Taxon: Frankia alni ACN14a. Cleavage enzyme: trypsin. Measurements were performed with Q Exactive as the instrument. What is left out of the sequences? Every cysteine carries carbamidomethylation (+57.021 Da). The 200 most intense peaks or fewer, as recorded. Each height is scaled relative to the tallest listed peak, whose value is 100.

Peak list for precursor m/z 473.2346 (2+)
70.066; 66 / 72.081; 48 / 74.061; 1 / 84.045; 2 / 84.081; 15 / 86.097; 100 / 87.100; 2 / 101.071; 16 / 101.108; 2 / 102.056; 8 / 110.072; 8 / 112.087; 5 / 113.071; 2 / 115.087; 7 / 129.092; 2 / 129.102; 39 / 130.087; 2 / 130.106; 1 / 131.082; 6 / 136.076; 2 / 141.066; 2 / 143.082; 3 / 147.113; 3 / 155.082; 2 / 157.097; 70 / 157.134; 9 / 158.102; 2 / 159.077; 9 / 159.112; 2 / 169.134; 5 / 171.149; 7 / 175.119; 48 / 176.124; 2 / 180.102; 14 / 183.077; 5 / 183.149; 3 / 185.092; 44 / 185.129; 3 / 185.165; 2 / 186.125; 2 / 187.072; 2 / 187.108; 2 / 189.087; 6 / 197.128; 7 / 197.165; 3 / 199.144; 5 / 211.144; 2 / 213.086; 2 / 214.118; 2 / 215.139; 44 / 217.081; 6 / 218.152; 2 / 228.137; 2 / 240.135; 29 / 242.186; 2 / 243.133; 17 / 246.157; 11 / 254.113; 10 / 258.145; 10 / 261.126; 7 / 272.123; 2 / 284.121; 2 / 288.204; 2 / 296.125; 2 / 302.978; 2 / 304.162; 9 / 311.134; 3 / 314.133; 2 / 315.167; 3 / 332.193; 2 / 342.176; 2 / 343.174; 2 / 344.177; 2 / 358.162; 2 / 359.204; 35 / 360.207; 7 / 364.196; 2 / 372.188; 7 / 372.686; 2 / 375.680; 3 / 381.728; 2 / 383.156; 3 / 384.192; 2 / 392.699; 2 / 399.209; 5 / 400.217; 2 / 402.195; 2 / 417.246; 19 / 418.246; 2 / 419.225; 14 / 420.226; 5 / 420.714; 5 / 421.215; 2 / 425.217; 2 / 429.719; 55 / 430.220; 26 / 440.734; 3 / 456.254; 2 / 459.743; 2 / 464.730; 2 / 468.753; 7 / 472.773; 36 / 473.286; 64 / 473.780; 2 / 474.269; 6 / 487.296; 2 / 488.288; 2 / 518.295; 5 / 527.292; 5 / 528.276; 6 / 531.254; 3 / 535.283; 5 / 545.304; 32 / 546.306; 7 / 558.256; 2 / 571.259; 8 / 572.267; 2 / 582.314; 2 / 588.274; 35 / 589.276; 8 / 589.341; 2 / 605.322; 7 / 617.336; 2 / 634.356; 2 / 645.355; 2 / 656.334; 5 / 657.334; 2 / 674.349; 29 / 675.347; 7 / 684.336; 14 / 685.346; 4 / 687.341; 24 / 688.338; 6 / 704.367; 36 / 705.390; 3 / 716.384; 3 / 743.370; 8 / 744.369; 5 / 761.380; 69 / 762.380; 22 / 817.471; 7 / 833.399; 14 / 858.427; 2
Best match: SPSEQLER
Confidence: 99%
Molecular formula: C38H64N12O16
Error: -1.8 ppm
Explained intensity: 48%
Backbone bonds with an ion: 7 of 7
From protein: ATP/GTP-binding protein (FRAAL2322, Q0RNB8)
Neutral mass: 944.455 Da
Peaks accounted for: 70.07: P immonium, 84.05: E-H2O immonium, 86.10: L/I immonium, 87.10: L/I immonium 13C, 101.07: Q immonium, 102.06: E immonium, 112.09: R-NH3 immonium, 157.10: a2, 158.10: a2 13C, 175.12: y1, 176.12: y1 13C, 185.09: b2, 189.09: internal SE-CO, 217.08: internal SE, 254.11: b3-H2O, 272.12: b3, 296.13: internal PSE-H2O, 304.16: y2, 314.13: internal PSE, 372.19: y6-H2O++, 372.69: y6-H2O++ 13C, 383.16: b4-H2O, 417.25: y3, 418.25: y3 13C, 420.71: y7-H2O++, 421.22: y7-H2O++ 13C, 429.72: y7++, 430.22: y7++ 13C, 527.29: y4-H2O, 528.28: y4-NH3, 545.30: y4, 546.31: y4 13C, 656.33: y5-H2O, 657.33: y5-H2O 13C, 674.35: y5, 675.35: y5 13C, 743.37: y6-H2O, 744.37: y6-H2O 13C, 761.38: y6, 762.38: y6 13C, 858.43: y7
Likely co-fragmented peptide: IEDAVSNAK [z=2] - 147.11: y1, 218.15: y2, 243.13: b2, 332.19: y3, 358.16: b3, 419.23: y4, 518.30: y5, 833.40: y8